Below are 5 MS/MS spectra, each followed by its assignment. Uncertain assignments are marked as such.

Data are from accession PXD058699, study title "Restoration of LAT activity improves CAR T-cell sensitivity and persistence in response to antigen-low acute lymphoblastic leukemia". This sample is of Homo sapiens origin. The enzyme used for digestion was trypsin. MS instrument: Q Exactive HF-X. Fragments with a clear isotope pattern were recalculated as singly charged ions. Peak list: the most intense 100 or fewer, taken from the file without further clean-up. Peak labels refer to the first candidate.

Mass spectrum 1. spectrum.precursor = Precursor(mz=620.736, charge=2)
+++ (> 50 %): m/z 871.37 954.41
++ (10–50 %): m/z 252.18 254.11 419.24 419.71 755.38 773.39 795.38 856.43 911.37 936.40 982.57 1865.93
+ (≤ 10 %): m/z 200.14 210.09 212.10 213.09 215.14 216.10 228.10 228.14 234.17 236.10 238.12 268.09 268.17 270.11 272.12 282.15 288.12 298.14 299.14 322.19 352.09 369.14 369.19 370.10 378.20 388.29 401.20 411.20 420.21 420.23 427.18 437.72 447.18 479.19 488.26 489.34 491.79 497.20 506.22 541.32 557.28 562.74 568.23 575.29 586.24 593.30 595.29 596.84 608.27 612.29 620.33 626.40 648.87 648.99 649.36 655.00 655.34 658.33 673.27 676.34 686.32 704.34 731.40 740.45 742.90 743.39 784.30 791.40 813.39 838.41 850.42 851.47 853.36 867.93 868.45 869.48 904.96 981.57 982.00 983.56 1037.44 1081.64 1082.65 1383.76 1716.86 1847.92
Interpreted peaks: y2 +FR at 322.19 | y3 +P at 419.24 | y4 +S(ph) at 586.24 | y5 +S at 673.27 | y7 +PT at 871.37 | b3 +S(ph)TT at 370.10 | y4-H3PO4 at 488.26 | y4-H2O at 568.23 | y5-H3PO4 at 575.29 | y6-H3PO4 at 676.34 | y7-H3PO4 at 773.39 | y7-H2O at 853.36 | y7-H2O(2+) at 427.18 | y8-H2O at 954.41 | y8-H3PO4(2+) at 437.72 | b3-H3PO4 at 272.12 | b3-H2O at 352.09 | internal-TTPT at 401.20
First choice: S(ph)TTPTSS(ph)PFR, low, 55% or ST(ph)TPTSS(ph)PFR, very low, 25% or STT(ph)PTSS(ph)PFR, very low, 15%
The peaks do not settle the modification site.

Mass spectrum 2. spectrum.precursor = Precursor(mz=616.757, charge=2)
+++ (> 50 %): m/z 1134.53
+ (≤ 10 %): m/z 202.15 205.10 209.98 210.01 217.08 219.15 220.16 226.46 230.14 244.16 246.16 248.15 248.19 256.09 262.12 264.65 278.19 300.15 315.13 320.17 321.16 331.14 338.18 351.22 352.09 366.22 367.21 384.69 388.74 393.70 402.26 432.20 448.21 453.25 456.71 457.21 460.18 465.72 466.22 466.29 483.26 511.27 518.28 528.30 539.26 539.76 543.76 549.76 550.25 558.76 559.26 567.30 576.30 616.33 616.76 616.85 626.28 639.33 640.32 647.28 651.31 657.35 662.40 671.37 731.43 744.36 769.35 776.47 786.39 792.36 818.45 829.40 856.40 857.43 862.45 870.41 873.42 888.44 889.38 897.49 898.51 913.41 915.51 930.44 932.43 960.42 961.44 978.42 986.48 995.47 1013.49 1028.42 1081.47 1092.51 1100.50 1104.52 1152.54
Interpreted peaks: y2 +AR at 246.16 | y3 +R at 402.26 | y5 +GS(ph) at 626.28 | y9 at 1028.42 | b2 +GF at 205.10 | b3 +G at 262.12 | y5-H3PO4 at 528.30 | y5-H3PO4(2+) at 264.65 | y6-H3PO4 at 657.35 | y7-H3PO4 at 786.39 | y7-H3PO4(2+) at 393.70 | y8-H3PO4 at 873.42 | y9-H3PO4 at 930.44 | y9-H3PO4(2+) at 465.72 | y10-H3PO4(2+) at 539.26 | b4-H2O at 331.14 | b5-H2O at 460.18 | b9-H3PO4 at 889.38 | b10-H3PO4 at 960.42
First choice: GFGSEEGS(ph)RAR, fairly high, 85% or something unlisted, very low, 15%

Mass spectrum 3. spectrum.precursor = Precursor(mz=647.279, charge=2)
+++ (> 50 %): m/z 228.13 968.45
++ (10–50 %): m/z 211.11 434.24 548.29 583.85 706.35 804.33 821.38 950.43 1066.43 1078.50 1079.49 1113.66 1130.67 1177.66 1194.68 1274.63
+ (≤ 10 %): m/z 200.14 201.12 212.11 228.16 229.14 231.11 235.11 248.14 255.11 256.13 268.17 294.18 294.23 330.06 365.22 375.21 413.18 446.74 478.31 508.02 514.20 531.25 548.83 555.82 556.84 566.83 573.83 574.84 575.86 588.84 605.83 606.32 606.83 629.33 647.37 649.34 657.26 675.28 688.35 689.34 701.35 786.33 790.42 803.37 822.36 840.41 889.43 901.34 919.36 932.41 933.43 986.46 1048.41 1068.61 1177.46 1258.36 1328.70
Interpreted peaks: y2 +FK at 294.18 | y3 +A at 365.22 | y7 at 804.33 | y8 +D at 919.36 | y9 +F at 1066.43 | b2 +VQ at 228.13 | b3 +F at 375.21 | y4-H3PO4 at 434.24 | y5-H3PO4 at 548.29 | y6-H3PO4 at 649.34 | y7-H3PO4 at 706.35 | y7-H2O at 786.33 | y8-H3PO4 at 821.38 | y8-H2O at 901.34 | y9-H3PO4 at 968.45 | y9-H2O at 1048.41 | y10-NH3 at 1177.46 | b2-NH3 at 211.11 | a2 at 200.14 | b2 M+1 at 229.14
First choice: VQFDGTNS(ph)AFK, high, 98%

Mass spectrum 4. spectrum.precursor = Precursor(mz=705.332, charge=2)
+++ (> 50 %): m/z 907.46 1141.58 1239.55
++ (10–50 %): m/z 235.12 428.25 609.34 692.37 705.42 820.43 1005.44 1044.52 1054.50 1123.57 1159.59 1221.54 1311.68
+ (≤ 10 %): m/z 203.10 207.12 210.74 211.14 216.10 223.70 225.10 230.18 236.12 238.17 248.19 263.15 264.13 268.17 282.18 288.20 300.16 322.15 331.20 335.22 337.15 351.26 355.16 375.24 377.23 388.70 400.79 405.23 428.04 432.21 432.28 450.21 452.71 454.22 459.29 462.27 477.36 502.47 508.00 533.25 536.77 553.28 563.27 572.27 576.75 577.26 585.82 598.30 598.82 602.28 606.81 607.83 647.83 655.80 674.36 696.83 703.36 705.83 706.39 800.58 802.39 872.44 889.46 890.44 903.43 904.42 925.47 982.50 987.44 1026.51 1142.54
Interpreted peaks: y2 +IR at 288.20 | y3 +S at 375.24 | y4 +S at 462.27 | y5 +F at 609.34 | y8 +SQT(ph) at 1005.44 | y10 +PH at 1239.55 | b3 +GIP at 268.17 | b4 +H at 405.23 | y6-H3PO4 at 692.37 | y7-H3PO4 at 820.43 | y8-H3PO4 at 907.46 | y8-H2O at 987.44 | y9-H3PO4 at 1044.52 | y10-H3PO4 at 1141.58 | y10-H2O at 1221.54 | b7-H3PO4 at 703.36 | a4 at 377.23 | prec-NH3(2+) at 696.83 | internal-PH-CO at 207.12 | internal-IP at 211.14 | internal-SQ at 216.10 | internal-HS at 225.10 | internal-PH at 235.12 | internal-PHS at 322.15 | internal-PHSQ at 450.21 | internal-PH M+1 at 236.12
First choice: GIPHSQT(ph)FSSIR, fairly high, 90% or GIPHS(ph)QTFSSIR, very low, 10%
The peaks do not settle the modification site.

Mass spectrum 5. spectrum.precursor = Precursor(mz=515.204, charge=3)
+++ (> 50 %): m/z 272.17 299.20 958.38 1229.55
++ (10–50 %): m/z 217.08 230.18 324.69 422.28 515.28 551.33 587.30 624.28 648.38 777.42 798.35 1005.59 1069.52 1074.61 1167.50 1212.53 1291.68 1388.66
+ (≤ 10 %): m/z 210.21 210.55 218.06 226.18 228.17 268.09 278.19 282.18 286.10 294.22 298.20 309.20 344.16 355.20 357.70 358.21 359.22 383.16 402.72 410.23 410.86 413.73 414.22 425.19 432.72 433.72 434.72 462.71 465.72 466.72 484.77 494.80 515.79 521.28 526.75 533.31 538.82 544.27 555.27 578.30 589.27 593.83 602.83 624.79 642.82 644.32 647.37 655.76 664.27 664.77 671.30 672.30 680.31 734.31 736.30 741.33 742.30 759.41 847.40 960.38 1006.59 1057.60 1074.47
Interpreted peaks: y2 +PR at 272.17 | y6(2+) at 462.71 | y9 +GGE at 1167.50 | y10(2+) +C(cam) at 664.27 | b2 +SE at 217.08 | y9-H3PO4 at 1069.52 | y10-H3PO4 at 1229.55 | y10-NH3(2+) at 655.76
First choice: SEC(cam)GGEWRET(ph)PR, fairly high, 90%